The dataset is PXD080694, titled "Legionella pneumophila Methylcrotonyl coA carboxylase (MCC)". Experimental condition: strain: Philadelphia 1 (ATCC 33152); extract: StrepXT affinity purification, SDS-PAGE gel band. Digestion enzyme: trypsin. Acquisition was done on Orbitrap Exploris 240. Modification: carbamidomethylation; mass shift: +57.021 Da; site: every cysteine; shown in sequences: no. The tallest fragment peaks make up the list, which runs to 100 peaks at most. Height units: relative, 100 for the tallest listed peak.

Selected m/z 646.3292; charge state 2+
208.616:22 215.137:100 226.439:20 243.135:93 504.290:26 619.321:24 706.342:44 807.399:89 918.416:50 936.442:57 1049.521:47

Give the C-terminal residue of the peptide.
Lysine (K).

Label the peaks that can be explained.
y4 = 504.290 | y5 = 619.321 | y6 = 706.342 | y7 = 807.399 | y8 = 936.442 | y9 = 1049.521 | b2 = 243.135 | a2 = 215.137

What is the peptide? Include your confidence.
ELIETSDSNRK [near certain]